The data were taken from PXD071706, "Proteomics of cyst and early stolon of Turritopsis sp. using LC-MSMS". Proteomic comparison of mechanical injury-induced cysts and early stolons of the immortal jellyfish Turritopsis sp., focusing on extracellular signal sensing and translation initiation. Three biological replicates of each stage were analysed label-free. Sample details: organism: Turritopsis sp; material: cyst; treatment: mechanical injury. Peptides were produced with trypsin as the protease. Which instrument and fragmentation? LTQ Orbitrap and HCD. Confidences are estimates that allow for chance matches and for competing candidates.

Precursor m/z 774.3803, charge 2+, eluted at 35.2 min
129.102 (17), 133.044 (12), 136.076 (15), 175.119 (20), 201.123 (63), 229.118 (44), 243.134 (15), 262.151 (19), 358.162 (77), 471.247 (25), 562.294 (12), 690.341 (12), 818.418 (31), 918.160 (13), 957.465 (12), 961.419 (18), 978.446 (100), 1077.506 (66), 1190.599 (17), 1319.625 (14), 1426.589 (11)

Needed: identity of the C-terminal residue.
Arginine, written R.

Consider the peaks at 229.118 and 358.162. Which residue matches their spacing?
Observed difference: 129.044. Matching residue: glutamate (E). Residue mass: 129.043.

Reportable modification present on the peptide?
Yes: carbamidomethylation on C6.

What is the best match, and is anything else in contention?
DIELVC[+57.0215]QQSNVSR
Certainty: 99%

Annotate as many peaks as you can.
978.446 -> y8, 358.162 -> b3, 1077.506 -> y9, 201.123 -> a2, 229.118 -> b2, 818.418 -> y7, 471.247 -> b4, 175.119 -> y1, 262.151 -> y2, 961.419 -> y8-NH3, 1190.599 -> y10, 243.134 -> internal IE, 1319.625 -> y11, 133.044 -> imm(C(cam)), 562.294 -> y5

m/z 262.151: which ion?
That's y2 at m/z 262.151, in other words the last 2 residues (SR), charge 1+.